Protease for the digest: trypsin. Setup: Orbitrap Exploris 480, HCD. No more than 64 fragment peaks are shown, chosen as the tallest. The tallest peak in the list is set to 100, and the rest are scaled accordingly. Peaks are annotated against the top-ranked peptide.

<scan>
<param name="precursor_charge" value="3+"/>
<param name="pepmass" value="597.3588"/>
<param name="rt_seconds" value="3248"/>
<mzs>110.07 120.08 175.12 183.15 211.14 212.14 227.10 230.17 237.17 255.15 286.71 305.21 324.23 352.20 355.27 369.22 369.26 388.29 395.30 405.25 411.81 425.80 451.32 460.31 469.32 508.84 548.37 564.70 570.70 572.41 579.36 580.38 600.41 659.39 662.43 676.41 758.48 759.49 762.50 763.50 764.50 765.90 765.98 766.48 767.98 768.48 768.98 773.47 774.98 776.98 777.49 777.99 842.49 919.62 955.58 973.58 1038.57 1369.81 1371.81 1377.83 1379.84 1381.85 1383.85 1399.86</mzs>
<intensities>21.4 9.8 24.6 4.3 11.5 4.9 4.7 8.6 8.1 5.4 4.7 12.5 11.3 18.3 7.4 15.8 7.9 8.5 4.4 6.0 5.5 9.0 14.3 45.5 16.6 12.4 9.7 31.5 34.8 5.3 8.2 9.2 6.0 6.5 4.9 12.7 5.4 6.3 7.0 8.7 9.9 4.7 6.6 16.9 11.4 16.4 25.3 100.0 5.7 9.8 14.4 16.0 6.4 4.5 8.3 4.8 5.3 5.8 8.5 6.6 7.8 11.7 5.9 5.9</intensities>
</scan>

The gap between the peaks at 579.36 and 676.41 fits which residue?
The gap comes to 97.05. The residue that fits is proline (P), residue mass 97.05.

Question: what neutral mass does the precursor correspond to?
Applying (m/z − 1.00728) × 3 yields 1789.055 Da.

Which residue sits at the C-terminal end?
Arginine, R.

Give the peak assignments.
773.47  y7
460.31  b3-H3PO4^2
564.70  precursor-H3PO4^3
175.12  y1
352.20  y3-NH3
369.22  y3
676.41  y6
305.21  whole tag
508.84  b4-H3PO4^2
211.14  internal PL
425.80  b2^2
955.58  y9-H3PO4
579.36  y5
369.26  b1^2
659.39  y6-NH3
842.49  y8-H3PO4
759.49  b9-H3PO4^2
405.25  internal PPPL
255.15  y2-NH3
662.43  b7-H3PO4^2
919.62  b3-H3PO4
183.15  internal PL-CO

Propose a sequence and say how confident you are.
1. [+304.2071]-K[+304.2071]LS[+79.9663]PPPLPPR, 99%

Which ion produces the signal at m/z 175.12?
That peak, m/z 175.12, is y1: the last residue (R), charge 1+.